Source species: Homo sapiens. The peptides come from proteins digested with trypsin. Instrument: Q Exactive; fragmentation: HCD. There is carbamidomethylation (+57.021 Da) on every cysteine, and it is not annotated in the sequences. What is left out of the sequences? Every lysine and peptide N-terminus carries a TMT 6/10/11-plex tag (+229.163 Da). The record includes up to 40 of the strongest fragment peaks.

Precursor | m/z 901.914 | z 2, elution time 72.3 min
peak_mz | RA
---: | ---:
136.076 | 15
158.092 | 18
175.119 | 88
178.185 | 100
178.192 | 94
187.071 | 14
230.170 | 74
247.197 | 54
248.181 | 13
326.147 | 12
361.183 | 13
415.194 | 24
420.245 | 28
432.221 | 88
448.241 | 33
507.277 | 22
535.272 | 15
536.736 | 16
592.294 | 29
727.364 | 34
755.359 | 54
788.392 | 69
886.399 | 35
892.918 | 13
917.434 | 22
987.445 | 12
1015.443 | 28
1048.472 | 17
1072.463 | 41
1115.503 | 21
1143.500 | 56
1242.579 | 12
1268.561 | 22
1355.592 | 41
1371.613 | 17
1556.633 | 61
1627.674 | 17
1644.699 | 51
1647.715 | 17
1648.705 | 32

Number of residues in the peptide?
Residue count: 14.

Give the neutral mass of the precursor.
With 1.00728 as the proton mass, (m/z − 1.00728) × 2 = 1801.813 Da.

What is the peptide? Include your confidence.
{"W[+31.9898]SGYMEGAVEAGER": "90%"}

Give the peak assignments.
- y1, 175.119
- y3, 361.183
- y4, 432.221
- y8, 788.392
- y9, 917.434
- y10, 1048.472
- y12, 1268.561
- y13, 1355.592
- b1, 448.241
- b2, 535.272
- b3, 592.294
- b4, 755.359
- b5, 886.399
- b6, 1015.443
- b7, 1072.463
- b8, 1143.500
- b9, 1242.579
- b10, 1371.613
- y1-NH3, 158.092
- y4-NH3, 415.194
- a1, 420.245
- a2, 507.277
- a4, 727.364
- a6, 987.445
- a8, 1115.503
- parent-H2O^2+, 892.918
- internal-EG, 187.071
- immonium Y, 136.076
- intact tag, 230.170

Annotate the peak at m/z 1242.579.
m/z 1242.579, ion b9, the first 9 residues (WSGYMEGAV), charge 1+.

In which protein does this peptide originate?
Amine oxidase [flavin-containing] B (MAOB, P27338), residues 432 to 445; the same sequence is also encoded elsewhere (other genes: 1).